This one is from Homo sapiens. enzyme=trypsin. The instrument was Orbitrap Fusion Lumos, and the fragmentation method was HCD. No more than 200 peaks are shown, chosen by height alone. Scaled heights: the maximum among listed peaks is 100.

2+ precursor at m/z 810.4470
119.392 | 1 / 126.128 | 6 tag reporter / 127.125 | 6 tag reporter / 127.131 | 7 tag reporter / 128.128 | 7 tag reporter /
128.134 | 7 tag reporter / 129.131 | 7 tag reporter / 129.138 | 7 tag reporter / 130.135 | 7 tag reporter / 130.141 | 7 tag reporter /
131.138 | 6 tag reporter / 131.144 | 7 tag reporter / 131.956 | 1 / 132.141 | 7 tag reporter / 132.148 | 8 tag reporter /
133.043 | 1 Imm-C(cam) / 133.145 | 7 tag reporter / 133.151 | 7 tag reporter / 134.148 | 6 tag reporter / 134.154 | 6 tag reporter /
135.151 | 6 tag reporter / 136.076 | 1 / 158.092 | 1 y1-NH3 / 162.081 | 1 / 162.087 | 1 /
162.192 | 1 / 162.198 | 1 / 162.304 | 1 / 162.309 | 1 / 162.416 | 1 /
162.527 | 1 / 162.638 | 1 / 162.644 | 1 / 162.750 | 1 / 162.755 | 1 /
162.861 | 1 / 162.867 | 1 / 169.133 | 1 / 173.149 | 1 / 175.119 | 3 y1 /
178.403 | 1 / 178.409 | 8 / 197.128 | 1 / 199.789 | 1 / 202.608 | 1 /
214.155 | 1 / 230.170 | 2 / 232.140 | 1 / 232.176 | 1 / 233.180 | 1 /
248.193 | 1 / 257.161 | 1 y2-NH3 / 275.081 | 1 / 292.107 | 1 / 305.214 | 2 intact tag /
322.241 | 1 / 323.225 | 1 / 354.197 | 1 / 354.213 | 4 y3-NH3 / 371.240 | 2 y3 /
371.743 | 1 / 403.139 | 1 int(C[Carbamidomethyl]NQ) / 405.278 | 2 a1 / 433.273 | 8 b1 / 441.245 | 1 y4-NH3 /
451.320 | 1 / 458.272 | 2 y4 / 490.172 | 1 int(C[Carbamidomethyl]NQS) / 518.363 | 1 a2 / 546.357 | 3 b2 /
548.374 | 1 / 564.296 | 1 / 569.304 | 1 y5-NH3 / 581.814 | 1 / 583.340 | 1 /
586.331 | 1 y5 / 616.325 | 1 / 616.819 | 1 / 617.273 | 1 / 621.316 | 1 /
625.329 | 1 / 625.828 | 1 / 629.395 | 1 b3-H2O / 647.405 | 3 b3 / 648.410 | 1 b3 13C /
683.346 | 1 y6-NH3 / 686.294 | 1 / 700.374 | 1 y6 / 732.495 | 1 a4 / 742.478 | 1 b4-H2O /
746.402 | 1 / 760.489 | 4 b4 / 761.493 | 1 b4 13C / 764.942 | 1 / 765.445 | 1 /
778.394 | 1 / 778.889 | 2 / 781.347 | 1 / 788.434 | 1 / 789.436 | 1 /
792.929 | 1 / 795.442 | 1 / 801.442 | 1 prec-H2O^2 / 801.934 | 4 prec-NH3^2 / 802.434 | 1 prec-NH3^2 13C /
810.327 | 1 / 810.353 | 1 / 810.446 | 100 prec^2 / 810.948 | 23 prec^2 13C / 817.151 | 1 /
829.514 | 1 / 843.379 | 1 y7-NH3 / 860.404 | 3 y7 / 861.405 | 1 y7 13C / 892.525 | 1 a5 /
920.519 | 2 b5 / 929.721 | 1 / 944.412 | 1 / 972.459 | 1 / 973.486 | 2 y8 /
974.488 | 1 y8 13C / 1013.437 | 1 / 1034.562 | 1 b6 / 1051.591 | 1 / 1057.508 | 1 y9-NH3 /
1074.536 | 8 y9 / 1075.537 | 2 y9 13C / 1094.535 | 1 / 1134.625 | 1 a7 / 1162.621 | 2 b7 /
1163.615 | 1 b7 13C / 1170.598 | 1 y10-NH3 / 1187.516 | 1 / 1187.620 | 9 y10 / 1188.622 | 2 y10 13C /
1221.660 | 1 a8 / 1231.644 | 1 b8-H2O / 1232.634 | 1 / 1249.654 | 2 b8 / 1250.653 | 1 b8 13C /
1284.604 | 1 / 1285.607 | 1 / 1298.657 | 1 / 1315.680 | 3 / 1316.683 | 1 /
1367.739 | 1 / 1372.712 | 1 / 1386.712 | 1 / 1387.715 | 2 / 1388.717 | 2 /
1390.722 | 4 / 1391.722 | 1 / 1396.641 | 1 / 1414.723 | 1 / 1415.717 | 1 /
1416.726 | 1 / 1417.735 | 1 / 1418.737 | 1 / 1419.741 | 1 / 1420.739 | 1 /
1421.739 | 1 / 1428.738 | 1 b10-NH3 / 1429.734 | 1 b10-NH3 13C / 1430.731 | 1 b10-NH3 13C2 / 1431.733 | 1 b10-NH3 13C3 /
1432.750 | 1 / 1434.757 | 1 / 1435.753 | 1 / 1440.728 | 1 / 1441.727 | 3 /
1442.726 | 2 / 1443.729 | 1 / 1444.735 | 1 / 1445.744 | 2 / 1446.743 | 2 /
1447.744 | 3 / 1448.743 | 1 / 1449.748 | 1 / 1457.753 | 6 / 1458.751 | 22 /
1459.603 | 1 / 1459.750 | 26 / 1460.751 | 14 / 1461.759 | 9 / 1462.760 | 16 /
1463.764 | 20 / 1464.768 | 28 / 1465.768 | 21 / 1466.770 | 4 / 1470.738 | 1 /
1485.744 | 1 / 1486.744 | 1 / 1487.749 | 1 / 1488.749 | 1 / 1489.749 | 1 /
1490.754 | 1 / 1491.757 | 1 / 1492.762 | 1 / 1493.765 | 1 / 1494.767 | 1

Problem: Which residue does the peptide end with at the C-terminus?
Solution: Arginine [R].

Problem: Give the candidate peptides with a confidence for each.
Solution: [TMTpro]-QITIC[Carbamidomethyl]NQSPVR
Match confidence: 0.99

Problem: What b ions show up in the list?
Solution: b1, b2, b3, b4, b5, b6, b7 and b8.

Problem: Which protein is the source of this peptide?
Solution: Cadherin-3 (CDH3, P22223), residues 552 to 562.

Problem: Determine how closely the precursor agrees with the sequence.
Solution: A theoretical m/z of 810.4466 puts the error at +0.5 ppm.

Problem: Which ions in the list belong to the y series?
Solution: y1, y3, y4, y5, y6, y7, y8, y9 and y10.